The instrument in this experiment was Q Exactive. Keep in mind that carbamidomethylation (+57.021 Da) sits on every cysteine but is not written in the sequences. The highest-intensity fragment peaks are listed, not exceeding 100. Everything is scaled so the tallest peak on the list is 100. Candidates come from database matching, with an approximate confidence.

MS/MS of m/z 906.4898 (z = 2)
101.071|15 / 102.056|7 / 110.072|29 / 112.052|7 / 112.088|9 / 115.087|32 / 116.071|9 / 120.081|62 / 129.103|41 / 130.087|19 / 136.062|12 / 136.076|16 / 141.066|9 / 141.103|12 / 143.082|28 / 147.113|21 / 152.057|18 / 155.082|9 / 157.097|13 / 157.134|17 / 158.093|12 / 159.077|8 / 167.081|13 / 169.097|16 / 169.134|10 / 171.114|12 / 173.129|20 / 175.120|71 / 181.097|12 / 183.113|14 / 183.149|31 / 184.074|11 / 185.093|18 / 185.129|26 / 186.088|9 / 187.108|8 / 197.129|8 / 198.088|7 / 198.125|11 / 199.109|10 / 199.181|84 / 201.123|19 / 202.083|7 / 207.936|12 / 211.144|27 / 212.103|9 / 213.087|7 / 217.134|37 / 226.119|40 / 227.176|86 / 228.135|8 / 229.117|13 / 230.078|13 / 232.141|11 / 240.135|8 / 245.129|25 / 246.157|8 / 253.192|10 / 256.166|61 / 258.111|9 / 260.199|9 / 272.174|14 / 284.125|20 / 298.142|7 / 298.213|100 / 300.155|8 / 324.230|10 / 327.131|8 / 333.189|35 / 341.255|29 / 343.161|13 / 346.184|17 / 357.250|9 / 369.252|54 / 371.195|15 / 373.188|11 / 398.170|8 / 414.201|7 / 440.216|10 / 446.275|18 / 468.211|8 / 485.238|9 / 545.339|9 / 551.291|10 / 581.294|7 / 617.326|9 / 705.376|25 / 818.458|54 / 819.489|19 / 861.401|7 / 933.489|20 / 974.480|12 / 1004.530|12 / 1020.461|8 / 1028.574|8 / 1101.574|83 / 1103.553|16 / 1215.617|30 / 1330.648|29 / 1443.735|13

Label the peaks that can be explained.
112.09  Imm-R-NH3
158.09  y1-NH3
175.12  y1
199.18  a2
227.18  b2
246.16  y2
256.17  internal-IAA
284.13  internal-PAD
298.21  b3
300.16  internal-AID
327.13  internal-DNP
333.19  y3
341.26  a4
343.16  internal-IDN
369.25  b4
371.20  internal-AAID
373.19  internal-ICV
398.17  internal-DNPA
414.20  internal-AIDN
440.22  internal-IDNP
446.28  y4
545.34  y5
551.29  y10^2
705.38  y6
818.46  y7
933.49  y8
1004.53  y9
1101.57  y10
1215.62  y11
1330.65  y12
1443.74  y13

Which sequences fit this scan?
IIAAIDNPADICVISAR (very strong)